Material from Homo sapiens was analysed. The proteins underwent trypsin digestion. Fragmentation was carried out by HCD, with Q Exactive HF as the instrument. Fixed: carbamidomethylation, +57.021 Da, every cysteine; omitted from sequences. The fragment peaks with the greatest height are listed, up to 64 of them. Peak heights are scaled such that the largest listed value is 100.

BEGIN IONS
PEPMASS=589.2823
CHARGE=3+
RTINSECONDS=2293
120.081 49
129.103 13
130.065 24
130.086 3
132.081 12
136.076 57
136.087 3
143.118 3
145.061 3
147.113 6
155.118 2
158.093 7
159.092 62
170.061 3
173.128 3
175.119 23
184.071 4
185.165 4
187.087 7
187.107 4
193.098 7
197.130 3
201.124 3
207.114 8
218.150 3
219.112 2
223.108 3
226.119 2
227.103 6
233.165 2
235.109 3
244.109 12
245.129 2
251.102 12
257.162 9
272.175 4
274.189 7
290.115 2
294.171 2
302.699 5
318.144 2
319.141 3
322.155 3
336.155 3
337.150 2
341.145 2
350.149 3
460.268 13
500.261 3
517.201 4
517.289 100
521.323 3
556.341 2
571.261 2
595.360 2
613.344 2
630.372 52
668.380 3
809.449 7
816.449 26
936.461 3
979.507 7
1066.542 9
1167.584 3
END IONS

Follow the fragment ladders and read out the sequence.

Given a precursor m/z of 589.2823 and a charge of 3+, the neutral mass equals 1764.825 Da.

y series, read from the C-terminus, beginning at water plus a proton (19.018):
y1 175.119: +156.101 = R
y2 274.189: +99.070 = V
y3 460.268: +186.079 = W
y4 517.289: +57.021 = G
y5 630.372: +113.083 = L/I
y6 816.449: +186.077 = W
y7 979.507: +163.058 = Y
y8 1066.542: +87.035 = S
y9 1167.584: +101.042 = T
Taking the last y ion from MH+ leaves 598.25 = a stretch of undetermined residues

Together the steps give [598.25]TSYWLGWVR, with each open stretch written as its mass. Each L may be isoleucine.

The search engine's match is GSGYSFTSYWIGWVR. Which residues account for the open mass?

The gap of 598.25 is GSGYSF, calculated 598.239.
Whole peptide: calculated 1764.826 Da, measured 1764.825.

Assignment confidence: 0.99
Marked peaks: 175.119 (y1+); 274.189 (y2+); 460.268 (y3+); 517.289 (y4+); 630.372 (y5+); 816.449 (y6+); 979.507 (y7+); 1066.542 (y8+); 1167.584 (y9+); 145.061 (b2+); 158.093 (y1-NH3+); 257.162 (y2-NH3+); 500.261 (y4-NH3+); 613.344 (y5-NH3+); 184.071 (b3-H2O+); 207.114 (int(SF-CO)); 223.108 (int(YS-CO)); 235.109 (int(SF)); 244.109 (int(GW)); 251.102 (int(YS)); 318.144 (int(SFT-H2O)); 322.155 (int(YW-CO)); 336.155 (int(SFT)); 350.149 (int(YW)); 120.081 (immonium F); 136.076 (immonium Y); 159.092 (immonium W)